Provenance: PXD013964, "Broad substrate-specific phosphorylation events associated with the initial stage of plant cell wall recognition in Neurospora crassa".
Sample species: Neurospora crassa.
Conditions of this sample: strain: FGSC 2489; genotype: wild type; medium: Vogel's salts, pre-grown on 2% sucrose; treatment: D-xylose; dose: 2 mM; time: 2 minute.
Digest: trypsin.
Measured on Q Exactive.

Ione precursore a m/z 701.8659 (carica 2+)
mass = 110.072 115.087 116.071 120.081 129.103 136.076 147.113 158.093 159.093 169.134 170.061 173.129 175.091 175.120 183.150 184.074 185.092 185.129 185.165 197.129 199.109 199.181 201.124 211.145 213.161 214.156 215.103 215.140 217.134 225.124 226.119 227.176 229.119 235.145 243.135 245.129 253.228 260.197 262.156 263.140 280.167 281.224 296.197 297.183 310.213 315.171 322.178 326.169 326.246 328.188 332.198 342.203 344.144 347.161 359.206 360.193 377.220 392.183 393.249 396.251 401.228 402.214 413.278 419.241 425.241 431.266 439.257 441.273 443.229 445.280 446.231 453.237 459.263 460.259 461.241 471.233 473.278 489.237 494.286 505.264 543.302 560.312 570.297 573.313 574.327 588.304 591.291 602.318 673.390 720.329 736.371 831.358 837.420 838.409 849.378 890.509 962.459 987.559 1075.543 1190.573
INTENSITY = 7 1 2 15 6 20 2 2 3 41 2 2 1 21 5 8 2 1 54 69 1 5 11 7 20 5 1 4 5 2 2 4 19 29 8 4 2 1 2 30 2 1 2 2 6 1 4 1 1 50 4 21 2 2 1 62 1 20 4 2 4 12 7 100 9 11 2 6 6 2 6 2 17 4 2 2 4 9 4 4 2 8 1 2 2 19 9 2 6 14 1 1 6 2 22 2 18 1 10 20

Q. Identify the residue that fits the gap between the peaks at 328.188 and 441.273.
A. The two peaks differ by 113.085; this matches leucine or isoleucine (L/I), residue mass 113.084.

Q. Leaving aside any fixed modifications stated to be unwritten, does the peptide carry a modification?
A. No modifications to list.

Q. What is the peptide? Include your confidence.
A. VIDLLEEGDPFR - 99%

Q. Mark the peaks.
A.
* 175.120 = y1+
* 419.241 = y3+
* 591.291 = y5+
* 720.329 = y6+
* 849.378 = y7+
* 962.459 = y8+
* 1075.543 = y9+
* 1190.573 = y10+
* 213.161 = b2+
* 328.188 = b3+
* 441.273 = b4+
* 158.093 = y1-NH3+
* 401.228 = y3-H2O+
* 402.214 = y3-NH3+
* 831.358 = y7-H2O+
* 185.165 = a2+
* 413.278 = a4+
* 342.203 = int. IDL
* 120.081 = immonium F

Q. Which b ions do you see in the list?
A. b2, b3 and b4.

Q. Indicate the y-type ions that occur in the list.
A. y1, y3, y5, y6, y7, y8, y9 and y10.